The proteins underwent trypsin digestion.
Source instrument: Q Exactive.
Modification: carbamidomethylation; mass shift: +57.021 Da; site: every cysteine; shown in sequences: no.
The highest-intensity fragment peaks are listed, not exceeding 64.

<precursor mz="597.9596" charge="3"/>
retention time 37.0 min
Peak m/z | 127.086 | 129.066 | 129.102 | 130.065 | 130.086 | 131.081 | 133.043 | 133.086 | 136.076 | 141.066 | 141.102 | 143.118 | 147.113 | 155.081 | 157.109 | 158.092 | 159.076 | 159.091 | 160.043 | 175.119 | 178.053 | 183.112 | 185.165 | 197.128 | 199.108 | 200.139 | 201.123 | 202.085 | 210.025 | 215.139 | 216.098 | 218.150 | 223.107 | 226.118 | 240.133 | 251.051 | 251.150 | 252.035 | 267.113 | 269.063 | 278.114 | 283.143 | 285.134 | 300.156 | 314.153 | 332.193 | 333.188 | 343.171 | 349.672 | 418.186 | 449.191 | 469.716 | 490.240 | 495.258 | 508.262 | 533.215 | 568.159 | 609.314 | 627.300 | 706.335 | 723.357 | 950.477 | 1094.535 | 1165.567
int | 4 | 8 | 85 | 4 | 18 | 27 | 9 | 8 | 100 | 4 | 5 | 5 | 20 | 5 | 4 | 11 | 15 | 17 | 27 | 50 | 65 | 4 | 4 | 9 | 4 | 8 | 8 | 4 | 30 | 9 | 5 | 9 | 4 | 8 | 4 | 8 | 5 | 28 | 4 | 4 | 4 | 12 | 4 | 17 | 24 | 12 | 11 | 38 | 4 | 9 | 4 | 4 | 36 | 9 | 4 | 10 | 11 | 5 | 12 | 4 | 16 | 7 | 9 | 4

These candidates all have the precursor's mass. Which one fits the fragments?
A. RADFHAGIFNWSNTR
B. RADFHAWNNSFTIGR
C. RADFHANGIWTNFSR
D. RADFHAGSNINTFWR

Answer: D
Matches among the b and y ions: 9 for A, 8 for B, 8 for C and 12 for D.

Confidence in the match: almost certain
Peaks accounted for:
- 157.109: y1-H2O
- 158.092: y1-NH3
- 159.091: imm W
- 175.119: y1
- 216.098: AGS internal
- 314.153: b5(2+)
- 343.171: b3
- 349.672: b6(2+)
- 469.716: b9-H2O(2+)
- 490.240: b4
- 508.262: y3
- 609.314: y4
- 627.300: b5
- 706.335: y5-NH3
- 723.357: y5
- 950.477: y7
- 1094.535: y9
- 1165.567: y10